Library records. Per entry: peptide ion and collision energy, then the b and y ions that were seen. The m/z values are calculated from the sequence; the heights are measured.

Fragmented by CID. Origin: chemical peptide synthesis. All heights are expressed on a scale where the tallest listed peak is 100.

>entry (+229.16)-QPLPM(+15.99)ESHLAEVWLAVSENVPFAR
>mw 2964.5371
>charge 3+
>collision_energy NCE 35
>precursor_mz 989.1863
358.229[3] (b1+), 455.282[1] (b2+)
490.277[32] (y4+), 545.288[2] (y10++)
568.366[6] (b3+), 583.297[8] (b8++)
589.346[6] (y5+), 601.830[2] (y11++)
639.839[9] (b9++), 665.418[1] (b4+)
675.358[12] (b10++), 694.870[2] (y12++)
703.389[9] (y6+), 739.879[36] (b11++)
744.404[2] (y13++), 789.413[46] (b12++)
808.925[4] (y14++), 812.454[2] (b5+)
832.431[17] (y7+), 844.444[3] (y15++)
882.453[30] (b13++), 900.986[4] (y16++)
919.463[35] (y8+), 938.995[29] (b14++)
941.496[9] (b6+), 969.515[5] (y17++)
974.514[24] (b15++), 1013.031[2] (y18++)
1018.532[20] (y9+), 1024.048[25] (b16++)
1028.528[5] (b7+), 1067.564[17] (b17++)
1077.553[2] (y19++), 1089.569[27] (y10+)
1132.085[6] (b18++), 1151.070[2] (y20++)
1165.587[6] (b8+), 1189.107[10] (b19++)
1199.597[2] (y21++), 1202.653[14] (y11+)
1238.641[100] (b20++), 1256.139[3] (y22++)
1278.671[3] (b9+), 1287.167[4] (b21++)
1304.665[4] (y23++), 1349.708[3] (b10+)
1360.701[4] (b22++), 1388.732[14] (y12+)
1396.220[7] (b23++), 1487.801[5] (y13+)
1577.819[2] (b12+), 1616.843[3] (y14+)
1687.880[3] (y15+)

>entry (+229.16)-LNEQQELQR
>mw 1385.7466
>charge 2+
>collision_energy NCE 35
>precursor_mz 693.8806
303.178[5] (y2+), 343.254[28] (b1+)
416.262[54] (y3+), 457.297[27] (b2+)
465.736[3] (y7++), 522.757[2] (y8++)
545.304[11] (y4+), 586.340[66] (b3+)
673.363[21] (y5+), 714.398[36] (b4+)
801.421[53] (y6+), 842.457[35] (b5+)
930.464[19] (y7+), 971.500[100] (b6+)
1044.507[72] (y8+), 1084.584[41] (b7+)
1212.642[49] (b8+)

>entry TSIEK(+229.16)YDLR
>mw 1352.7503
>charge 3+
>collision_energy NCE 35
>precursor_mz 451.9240
175.119[14] (y1+), 189.087[7] (b2+)
288.203[20] (y2+), 302.171[4] (b3+)
394.739[15] (b5++), 403.230[13] (y3+)
431.214[100] (b4+), 462.279[14] (y5++)
476.271[4] (b6++), 526.801[46] (y6++)
533.785[15] (b7++), 566.293[16] (y4+)
583.343[81] (y7++), 590.327[17] (b8++)
626.859[4] (y8++)

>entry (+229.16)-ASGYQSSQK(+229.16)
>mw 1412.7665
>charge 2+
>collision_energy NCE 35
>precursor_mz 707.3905
301.207[35] (b1+), 339.703[8] (y4++)
376.276[26] (y1+), 388.239[27] (b2+)
445.261[35] (b3+), 504.334[17] (y2+)
557.291[11] (y8++), 591.366[27] (y3+)
608.324[55] (b4+), 678.398[67] (y4+)
736.383[36] (b5+), 806.457[49] (y5+)
823.415[12] (b6+), 910.447[17] (b7+)
969.520[23] (y6+), 1026.542[48] (y7+)
1038.505[46] (b8+), 1113.574[100] (y8+)

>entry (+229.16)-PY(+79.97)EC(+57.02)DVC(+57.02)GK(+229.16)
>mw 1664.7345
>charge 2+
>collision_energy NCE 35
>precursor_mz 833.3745
376.276[12] (y1+), 433.297[22] (y2+)
484.231[1] (y6++), 570.253[7] (b2+)
593.328[36] (y3+), 670.267[1] (y8++)
692.396[100] (y4+), 699.295[23] (b3+)
807.423[14] (y5+), 859.326[6] (b4+)
967.454[23] (y6+), 974.353[98] (b5+)
1073.421[24] (b6+), 1096.496[9] (y7+)
1233.452[13] (b7+), 1290.473[8] (b8+)
1339.526[7] (y8+)

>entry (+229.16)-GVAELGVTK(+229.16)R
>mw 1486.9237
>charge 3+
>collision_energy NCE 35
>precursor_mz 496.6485
175.119[4] (y1+), 266.692[1] (y2++)
287.192[1] (b1+), 366.750[1] (y4++)
386.260[4] (b2+), 395.261[2] (y5++)
451.803[100] (y6++), 457.297[5] (b3+)
516.324[1] (y7++), 551.843[3] (y8++)
586.340[38] (b4+), 601.377[2] (y9++)
633.424[1] (y3+), 657.413[20] (b9++)
699.424[3] (b5+), 756.445[8] (b6+)
855.514[1] (b7+)

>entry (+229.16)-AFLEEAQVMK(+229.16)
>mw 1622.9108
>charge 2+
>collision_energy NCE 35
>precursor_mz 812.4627
301.207[34] (b1+), 376.276[60] (y1+)
448.276[61] (b2+), 507.316[100] (y2+)
561.360[58] (b3+), 588.828[2] (y8++)
606.385[48] (y3+), 662.363[12] (y9++)
690.402[99] (b4+), 734.443[64] (y4+)
805.480[54] (y5+), 819.445[45] (b5+)
890.482[50] (b6+), 934.523[76] (y6+)
1018.541[67] (b7+), 1063.566[76] (y7+)
1117.609[80] (b8+), 1176.650[50] (y8+)
1248.650[40] (b9+), 1323.718[42] (y9+)

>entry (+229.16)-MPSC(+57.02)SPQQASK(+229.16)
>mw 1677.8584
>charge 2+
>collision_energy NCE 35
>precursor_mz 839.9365
361.211[36] (b1+), 376.276[10] (y1+)
395.735[1] (y5++), 444.261[3] (y6++)
458.263[1] (b2+), 463.308[15] (y2+)
487.777[2] (y7++), 534.345[17] (y3+)
545.295[3] (b3+), 567.792[2] (y8++)
659.835[33] (y10++), 662.403[13] (y4+)
705.326[8] (b4+), 790.462[6] (y5+)
792.358[20] (b5+), 887.515[46] (y6+)
889.411[2] (b6+), 974.547[18] (y7+)
1017.469[5] (b7+), 1134.578[7] (y8+)
1145.528[9] (b8+), 1216.565[10] (b9+)
1221.609[5] (y9+), 1303.597[8] (b10+)
1318.662[100] (y10+)

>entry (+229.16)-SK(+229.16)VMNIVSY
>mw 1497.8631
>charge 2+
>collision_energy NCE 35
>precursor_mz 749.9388
452.788[4] (b4++), 509.810[45] (b5++)
566.352[83] (b6++), 615.886[100] (b7++)
659.402[36] (b8++), 674.460[1] (b2+)
773.529[2] (b3+), 904.569[2] (b4+)
1018.612[3] (b5+), 1131.696[3] (b6+)
1230.764[2] (b7+)

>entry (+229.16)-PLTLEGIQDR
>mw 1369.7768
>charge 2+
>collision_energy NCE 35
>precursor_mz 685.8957
290.146[3] (y2+), 327.223[2] (b1+)
418.204[3] (y3+), 440.307[26] (b2+)
522.788[1] (y9++), 531.289[4] (y4+)
541.355[30] (b3+), 588.310[100] (y5+)
654.439[39] (b4+), 717.353[24] (y6+)
783.481[91] (b5+), 830.437[32] (y7+)
840.503[43] (b6+), 931.484[42] (y8+)
953.587[33] (b7+), 1044.568[12] (y9+)
1081.646[17] (b8+), 1196.672[83] (b9+)

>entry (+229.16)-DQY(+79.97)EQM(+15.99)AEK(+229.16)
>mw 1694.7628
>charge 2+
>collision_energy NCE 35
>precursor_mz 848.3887
345.197[76] (b1+), 376.276[100] (y1+)
426.228[4] (y5++), 473.256[58] (b2+)
490.750[10] (y6++), 505.318[40] (y2+)
576.355[82] (y3+), 612.264[17] (y7++)
676.294[27] (y8++), 716.285[43] (b3+)
723.391[56] (y4+), 851.449[5] (y5+)
973.387[37] (b5+), 980.492[22] (y6+)
1120.422[23] (b6+), 1191.459[17] (b7+)
1223.522[13] (y7+), 1320.502[75] (b8+)
1351.580[18] (y8+)

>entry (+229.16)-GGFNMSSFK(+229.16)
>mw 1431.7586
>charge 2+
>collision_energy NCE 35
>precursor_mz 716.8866
287.192[15] (b1+), 344.213[19] (b2+)
376.276[69] (y1+), 491.282[40] (b3+)
523.344[55] (y2+), 605.324[94] (b4+)
610.376[64] (y3+), 697.408[100] (y4+)
736.365[53] (b5+), 823.397[49] (b6+)
828.449[58] (y5+), 910.429[42] (b7+)
942.492[63] (y6+), 1057.497[43] (b8+)
1089.560[21] (y7+), 1146.582[27] (y8+)

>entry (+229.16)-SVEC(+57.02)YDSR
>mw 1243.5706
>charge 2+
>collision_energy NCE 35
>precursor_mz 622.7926
262.151[46] (y2+), 317.202[2] (b1+)
416.271[2] (b2+), 545.313[9] (b3+)
700.272[6] (y5+), 705.344[5] (b4+)
829.315[2] (y6+), 868.407[4] (b5+)
928.383[2] (y7+), 983.434[100] (b6+)
1070.466[2] (b7+)

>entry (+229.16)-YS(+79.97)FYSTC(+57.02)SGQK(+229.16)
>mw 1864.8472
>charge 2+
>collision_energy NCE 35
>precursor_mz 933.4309
376.276[36] (y1+), 393.234[40] (b1+)
504.334[6] (y2+), 560.232[21] (b2+)
561.356[23] (y3+), 580.284[1] (y8++)
648.388[27] (y4+), 707.300[16] (b3+)
808.418[46] (y5+), 870.364[82] (b4+)
909.466[46] (y6+), 996.498[95] (y7+)
1159.562[62] (y8+), 1218.474[4] (b7+)
1305.506[6] (b8+), 1306.630[100] (y9+)
1362.527[3] (b9+), 1473.628[9] (y10+)
1490.586[19] (b10+)